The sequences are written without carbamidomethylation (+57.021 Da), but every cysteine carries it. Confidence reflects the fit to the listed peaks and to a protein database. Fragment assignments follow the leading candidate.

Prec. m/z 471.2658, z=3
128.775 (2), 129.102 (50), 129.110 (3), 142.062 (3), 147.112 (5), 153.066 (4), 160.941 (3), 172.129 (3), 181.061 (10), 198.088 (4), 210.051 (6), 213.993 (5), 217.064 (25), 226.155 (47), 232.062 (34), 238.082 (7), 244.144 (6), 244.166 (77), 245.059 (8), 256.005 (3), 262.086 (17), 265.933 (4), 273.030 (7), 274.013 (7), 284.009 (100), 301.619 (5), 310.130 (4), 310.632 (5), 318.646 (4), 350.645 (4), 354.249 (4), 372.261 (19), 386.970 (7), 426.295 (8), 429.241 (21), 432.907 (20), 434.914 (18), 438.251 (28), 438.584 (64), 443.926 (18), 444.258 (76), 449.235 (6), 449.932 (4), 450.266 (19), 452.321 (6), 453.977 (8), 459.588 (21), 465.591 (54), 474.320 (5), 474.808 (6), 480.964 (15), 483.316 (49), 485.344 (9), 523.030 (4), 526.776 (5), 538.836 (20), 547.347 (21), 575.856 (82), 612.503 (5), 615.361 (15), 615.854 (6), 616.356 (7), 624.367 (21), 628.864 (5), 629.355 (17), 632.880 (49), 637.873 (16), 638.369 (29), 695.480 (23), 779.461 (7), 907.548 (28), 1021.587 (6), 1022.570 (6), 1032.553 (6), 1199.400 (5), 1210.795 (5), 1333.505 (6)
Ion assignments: {"y1-H2O": 129.102, "y1": 147.112, "b2-CH4SO": 198.088, "y2-H2O": 226.155, "y2": 244.166, "b2-NH3": 245.059, "b2": 262.086, "b6-NH3++": 350.645, "y3-H2O": 354.249, "y3": 372.261, "y7++": 426.295, "parent-CH4SO+++": 449.932, "int(PLIK)": 452.321, "parent-NH3+++": 465.591, "y8-NH3++": 474.808, "y8++": 483.316, "y4": 485.344, "y9-NH3++": 538.836, "y9++": 547.347, "y10++": 575.856, "y11-NH3++": 624.367, "y11++": 632.880, "y6": 695.480}
First choice: M[+15.9949]NGQNRPLIKPK (confidence 99%)
Mods: oxidation on M1 | Precursor mass error: -0.7 ppm | Measured neutral mass: 1410.776 Da | Order not fixed by the main ion series: P7-L8

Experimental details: The sample under study is from Homo sapiens. The digestion used trypsin. The experiment used HCD for fragmentation.